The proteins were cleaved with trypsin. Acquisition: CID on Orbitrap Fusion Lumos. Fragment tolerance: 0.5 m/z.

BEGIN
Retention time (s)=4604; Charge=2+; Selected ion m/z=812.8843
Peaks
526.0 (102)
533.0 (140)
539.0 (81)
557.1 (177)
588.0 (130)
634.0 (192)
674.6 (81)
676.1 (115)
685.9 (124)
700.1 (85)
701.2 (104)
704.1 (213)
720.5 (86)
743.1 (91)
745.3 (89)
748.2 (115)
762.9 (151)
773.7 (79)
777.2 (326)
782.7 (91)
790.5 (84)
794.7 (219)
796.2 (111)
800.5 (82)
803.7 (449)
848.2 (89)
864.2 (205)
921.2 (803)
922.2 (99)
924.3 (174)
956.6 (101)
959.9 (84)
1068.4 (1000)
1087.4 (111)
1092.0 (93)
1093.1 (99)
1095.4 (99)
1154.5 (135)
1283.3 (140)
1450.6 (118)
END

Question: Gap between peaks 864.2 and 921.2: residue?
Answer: The match is glycine (G): gap 57.0, residue mass 57.0.

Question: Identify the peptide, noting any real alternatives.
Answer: ALADSVFGSEDNMIR, 99%

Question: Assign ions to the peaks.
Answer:
  533.0 y4+
  777.2 y6+
  864.2 y7+
  921.2 y8+
  1068.4 y9+
  557.1 b6+
  704.1 b7+
  848.2 b9+
  1450.6 b14+
  539.0 b6-H2O+
  743.1 b8-H2O+
  803.7 precursor-H2O++
  922.2 y8+ 13C